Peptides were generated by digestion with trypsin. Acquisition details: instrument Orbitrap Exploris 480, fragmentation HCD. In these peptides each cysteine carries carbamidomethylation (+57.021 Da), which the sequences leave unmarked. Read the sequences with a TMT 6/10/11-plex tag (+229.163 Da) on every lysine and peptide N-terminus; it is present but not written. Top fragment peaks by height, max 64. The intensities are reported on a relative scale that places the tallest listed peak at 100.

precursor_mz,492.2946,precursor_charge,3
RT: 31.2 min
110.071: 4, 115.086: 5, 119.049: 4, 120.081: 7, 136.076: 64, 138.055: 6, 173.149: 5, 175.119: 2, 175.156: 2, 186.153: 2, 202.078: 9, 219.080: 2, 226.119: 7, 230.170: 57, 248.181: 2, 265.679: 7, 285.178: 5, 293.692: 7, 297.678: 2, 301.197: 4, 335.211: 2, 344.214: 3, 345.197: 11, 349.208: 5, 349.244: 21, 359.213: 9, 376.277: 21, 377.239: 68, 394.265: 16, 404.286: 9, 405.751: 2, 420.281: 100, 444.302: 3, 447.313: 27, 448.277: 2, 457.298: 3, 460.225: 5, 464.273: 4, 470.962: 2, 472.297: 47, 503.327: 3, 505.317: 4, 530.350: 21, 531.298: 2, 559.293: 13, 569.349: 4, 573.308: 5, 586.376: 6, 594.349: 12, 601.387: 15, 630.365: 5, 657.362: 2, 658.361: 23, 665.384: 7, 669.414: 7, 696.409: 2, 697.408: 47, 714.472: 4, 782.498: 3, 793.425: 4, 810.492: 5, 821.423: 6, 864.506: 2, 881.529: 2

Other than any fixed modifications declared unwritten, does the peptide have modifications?
Yes, the peptide has oxidation on M7.

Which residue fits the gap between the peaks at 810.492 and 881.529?
Taking the difference yields 71.037, in agreement with alanine (A), residue mass 71.037.

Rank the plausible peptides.
ELPQLAM[+15.9949]AK
Certainty: 99%

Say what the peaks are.
cleaved tag: 230.170
y3-CH4SO++: 265.679
y3++: 297.678
b1: 359.213
y1: 376.277
a2: 444.302
y2: 447.313
int QLAM[+15.9949]: 460.225
precursor-CH4SO+++: 470.962
b2: 472.297
y3-CH4SO: 530.350
b3: 569.349
y3: 594.349
y4-CH4SO: 601.387
y4: 665.384
a4: 669.414
b4: 697.408
y5-CH4SO: 714.472
a5: 782.498
b5: 810.492
b6-NH3: 864.506
b6: 881.529